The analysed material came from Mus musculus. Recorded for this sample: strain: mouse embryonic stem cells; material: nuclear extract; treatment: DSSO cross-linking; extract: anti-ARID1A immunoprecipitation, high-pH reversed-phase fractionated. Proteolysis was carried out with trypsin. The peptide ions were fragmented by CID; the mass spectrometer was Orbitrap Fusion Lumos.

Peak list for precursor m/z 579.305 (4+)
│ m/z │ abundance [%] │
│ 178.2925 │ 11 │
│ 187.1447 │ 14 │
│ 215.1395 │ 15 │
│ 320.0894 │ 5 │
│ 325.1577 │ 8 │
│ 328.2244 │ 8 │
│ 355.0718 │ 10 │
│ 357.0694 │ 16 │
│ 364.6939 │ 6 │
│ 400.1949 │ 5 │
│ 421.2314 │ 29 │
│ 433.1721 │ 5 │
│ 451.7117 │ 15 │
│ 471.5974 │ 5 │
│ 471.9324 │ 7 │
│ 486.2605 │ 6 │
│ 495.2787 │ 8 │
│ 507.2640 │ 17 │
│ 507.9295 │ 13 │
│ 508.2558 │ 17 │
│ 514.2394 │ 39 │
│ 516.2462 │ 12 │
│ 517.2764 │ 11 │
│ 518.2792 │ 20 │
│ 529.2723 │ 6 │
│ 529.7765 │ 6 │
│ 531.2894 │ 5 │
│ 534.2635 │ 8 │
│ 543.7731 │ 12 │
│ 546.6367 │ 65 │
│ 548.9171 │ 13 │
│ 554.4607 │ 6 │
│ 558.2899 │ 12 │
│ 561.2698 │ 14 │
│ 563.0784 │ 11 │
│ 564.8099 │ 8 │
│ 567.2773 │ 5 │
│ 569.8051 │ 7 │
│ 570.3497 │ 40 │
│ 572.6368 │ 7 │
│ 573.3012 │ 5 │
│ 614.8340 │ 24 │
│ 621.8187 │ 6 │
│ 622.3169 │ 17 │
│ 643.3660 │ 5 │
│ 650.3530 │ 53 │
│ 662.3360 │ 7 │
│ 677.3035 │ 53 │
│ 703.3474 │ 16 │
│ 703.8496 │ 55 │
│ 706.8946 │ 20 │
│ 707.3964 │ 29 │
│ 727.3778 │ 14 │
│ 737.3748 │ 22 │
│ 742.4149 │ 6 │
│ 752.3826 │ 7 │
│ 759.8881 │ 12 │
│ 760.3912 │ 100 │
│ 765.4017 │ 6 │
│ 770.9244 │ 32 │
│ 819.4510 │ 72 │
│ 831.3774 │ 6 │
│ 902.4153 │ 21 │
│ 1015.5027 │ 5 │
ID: RDQNYPGAIAIHHPNVAEK(fo)R
Confidence: favoured
What each peak is: b3 at 400.1949, y7^2 at 421.2314, b8^2 at 451.7117, y12^3 at 471.5974, y12^3 13C at 471.9324, y13^3 at 495.2787, b9^2 at 508.2558, b4 at 514.2394, y4 at 531.2894, b10^2 at 543.7731, y15^3 at 546.6367, y9^2 at 558.2899, y10^2 at 614.8340, y11^2 at 650.3530, b5 at 677.3035, y12^2 at 706.8946, y12^2 13C at 707.3964, y6-NH3 at 727.3778, b13^2 at 737.3748, y13^2 at 742.4149, y14^2 at 770.9244, y15^2 at 819.4510, b7 at 831.3774, b8 at 902.4153, b9 at 1015.5027